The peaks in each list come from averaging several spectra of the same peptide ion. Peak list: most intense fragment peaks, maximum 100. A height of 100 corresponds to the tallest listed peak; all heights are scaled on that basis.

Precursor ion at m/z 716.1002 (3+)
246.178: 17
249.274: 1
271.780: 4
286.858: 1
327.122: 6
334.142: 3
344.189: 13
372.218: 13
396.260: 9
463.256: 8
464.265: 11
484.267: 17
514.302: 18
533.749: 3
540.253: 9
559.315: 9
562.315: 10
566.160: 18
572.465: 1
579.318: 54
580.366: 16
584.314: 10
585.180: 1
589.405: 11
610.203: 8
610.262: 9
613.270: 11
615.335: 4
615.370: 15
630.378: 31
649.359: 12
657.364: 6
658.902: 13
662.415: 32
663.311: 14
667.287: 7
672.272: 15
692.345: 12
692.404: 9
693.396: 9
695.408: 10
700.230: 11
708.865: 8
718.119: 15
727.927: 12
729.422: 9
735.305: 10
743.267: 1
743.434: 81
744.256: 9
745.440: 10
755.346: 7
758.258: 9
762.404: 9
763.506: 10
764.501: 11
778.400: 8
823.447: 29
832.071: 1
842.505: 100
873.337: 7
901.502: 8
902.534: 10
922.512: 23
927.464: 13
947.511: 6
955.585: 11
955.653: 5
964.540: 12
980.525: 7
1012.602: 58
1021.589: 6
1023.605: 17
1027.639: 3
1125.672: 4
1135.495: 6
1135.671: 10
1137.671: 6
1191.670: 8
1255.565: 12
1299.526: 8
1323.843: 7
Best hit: KYAPVAIVIGIVVMLFWVK
Reliability: near certain
Elemental formula: C108H172N22O21S | Calculated monoisotopic mass: 2145.2788 Da | Bond coverage: 11 of 18 | Stretches of unproven order: K1-V5, A6-I7, F16-W17, V18-K19
Identified fragments:
m/z 246.178: y2
m/z 579.318: y4
m/z 692.404: y5
m/z 823.447: y6
m/z 922.512: y7
m/z 1021.589: y8
m/z 1191.670: y10
m/z 559.315: b5
m/z 743.434: b7
m/z 372.218: b7²⁺
m/z 842.505: b8
m/z 955.585: b9
m/z 1012.602: b10
m/z 1125.672: b11
m/z 1323.843: b13
m/z 662.415: b13²⁺
m/z 727.927: b14²⁺

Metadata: Organism of origin: Zea mays. Fragmentation type: CID.